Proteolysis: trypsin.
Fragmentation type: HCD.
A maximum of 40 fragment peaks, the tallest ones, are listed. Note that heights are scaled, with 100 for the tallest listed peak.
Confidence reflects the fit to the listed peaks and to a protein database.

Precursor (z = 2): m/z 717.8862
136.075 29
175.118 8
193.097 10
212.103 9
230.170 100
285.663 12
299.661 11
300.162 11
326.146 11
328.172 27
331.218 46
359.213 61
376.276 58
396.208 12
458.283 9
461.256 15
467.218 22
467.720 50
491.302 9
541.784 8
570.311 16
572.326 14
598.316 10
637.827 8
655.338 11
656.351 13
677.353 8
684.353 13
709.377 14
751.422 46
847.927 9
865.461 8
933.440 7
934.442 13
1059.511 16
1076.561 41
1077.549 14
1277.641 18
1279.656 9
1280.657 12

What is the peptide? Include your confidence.
[TMT6plex]-EPNNPYDK[TMT6plex]
Confidence: 98%

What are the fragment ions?
mz,ion
136.08,Imm-Y
212.10,internal PN
230.17,intact tag
326.15,internal PNN
331.22,a1
359.21,b1
376.28,y1
491.30,y2
570.31,b3
684.35,b4
709.38,p-NH3 2+
751.42,y4
865.46,y5
1059.51,b7
1076.56,y7

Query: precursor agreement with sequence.
Error in ppm: +1.5 (calculated m/z 717.8851).

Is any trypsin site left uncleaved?
It has none.

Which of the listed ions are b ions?
b1, b3, b4 and b7.

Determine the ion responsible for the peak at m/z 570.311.
The signal at m/z 570.311 corresponds to b3, namely the first 3 residues (EPN), charge 1+.